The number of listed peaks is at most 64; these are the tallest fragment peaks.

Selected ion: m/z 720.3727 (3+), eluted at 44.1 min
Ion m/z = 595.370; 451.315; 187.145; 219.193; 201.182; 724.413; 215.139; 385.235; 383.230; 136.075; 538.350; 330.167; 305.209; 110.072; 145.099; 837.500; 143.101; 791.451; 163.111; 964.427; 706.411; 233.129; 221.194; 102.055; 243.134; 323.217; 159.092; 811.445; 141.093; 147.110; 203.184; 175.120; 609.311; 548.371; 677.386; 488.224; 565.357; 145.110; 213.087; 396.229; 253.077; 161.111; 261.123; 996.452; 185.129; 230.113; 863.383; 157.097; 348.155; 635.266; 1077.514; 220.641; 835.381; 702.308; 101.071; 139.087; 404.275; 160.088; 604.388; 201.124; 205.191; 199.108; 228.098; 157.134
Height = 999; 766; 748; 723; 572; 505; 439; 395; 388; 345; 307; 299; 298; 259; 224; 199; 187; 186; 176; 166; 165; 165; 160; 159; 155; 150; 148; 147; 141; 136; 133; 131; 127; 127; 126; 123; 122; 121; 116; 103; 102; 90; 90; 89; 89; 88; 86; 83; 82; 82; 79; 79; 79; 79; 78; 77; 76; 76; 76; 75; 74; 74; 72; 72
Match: TLDPYSTGELSSALEGSK[+304.2054]
ID confidence: 0.99
Could also be: nothing close
Modifications: an iTRAQ 8-plex tag on K18 | Precursor mass error: +0.7 ppm | Backbone bonds with an ion: 10 of 17 | From protein: Golgi-associated plant pathogenesis-related protein 1 (C7M84_010544, A0A423T3S5) | Location: 46-63 | Organism: Penaeus vannamei | Neutral mass: 2158.096 Da | Residues whose order the peaks leave open: T1-L2, P4-G8, S11-A13
Assigned peaks:
ion	m/z
y1	451.315
y2	538.350
y3	595.370
y4	724.413
y5	837.500
b2	215.139
b3	330.167
b8	835.381
b9	964.427
b10	1077.514
y4-18	706.411
a2	187.145
int. PYS	348.155
int. PYSTGE	635.266
E immonium	102.055
Y immonium	136.075

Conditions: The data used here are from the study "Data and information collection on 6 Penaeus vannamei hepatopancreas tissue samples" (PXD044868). The sample under study is from Penaeus vannamei. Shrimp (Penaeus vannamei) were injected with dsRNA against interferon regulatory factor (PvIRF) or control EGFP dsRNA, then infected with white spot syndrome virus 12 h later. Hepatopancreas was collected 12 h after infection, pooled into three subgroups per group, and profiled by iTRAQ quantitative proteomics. Conditions of this sample: material: hepatopancreas; treatment: white spot syndrome virus infection; time: 12 h post infection. Enzymatic digestion was performed using trypsin. Data acquired on Q Exactive HF.